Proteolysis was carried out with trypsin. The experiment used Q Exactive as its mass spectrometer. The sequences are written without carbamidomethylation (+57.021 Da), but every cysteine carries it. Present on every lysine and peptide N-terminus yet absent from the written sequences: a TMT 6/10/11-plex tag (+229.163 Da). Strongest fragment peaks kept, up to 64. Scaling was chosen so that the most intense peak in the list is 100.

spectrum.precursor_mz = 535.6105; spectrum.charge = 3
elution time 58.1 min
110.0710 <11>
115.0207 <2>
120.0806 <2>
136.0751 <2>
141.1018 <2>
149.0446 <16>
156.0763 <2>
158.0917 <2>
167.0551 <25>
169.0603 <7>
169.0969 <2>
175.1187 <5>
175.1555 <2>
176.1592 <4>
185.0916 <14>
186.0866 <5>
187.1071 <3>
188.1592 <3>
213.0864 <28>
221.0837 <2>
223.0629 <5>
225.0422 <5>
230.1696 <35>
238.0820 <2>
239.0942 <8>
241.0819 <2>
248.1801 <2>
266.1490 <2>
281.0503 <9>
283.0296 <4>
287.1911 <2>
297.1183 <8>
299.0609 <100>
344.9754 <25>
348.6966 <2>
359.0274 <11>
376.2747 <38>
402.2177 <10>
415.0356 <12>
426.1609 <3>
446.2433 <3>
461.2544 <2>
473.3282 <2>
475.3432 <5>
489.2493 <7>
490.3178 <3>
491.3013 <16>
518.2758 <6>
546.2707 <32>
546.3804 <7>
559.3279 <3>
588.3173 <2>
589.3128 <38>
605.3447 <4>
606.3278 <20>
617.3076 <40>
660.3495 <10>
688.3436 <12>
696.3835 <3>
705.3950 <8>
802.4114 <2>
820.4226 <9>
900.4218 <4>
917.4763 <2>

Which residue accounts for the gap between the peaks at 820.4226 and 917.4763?
Peak-to-peak difference 97.0537; matches proline (P), residue mass 97.0528.

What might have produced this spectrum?
GDSGAAPDVDDK [high]

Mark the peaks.
  376.2747 y1 +K
  491.3013 y2 +D
  606.3278 y3 +D
  705.3950 y4 +V
  820.4226 y5 +D
  917.4763 y6 +P
  287.1911 b1 +G
  402.2177 b2 +D
  489.2493 b3 +S
  546.2707 b4 +G
  617.3076 b5 +A
  688.3436 b6 +A
  900.4218 b8 +PD
  588.3173 y3-H2O
  802.4114 y5-H2O
  461.2544 a3
  518.2758 a4
  589.3128 a5
  660.3495 a6
  230.1696 intact tag

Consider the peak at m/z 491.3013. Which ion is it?
Peak at m/z 491.3013, assigned y2: the last 2 residues (DK), charge 1+.

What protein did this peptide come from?
TP53-binding protein 1 (TP53BP1, Q12888), residues 973 to 984.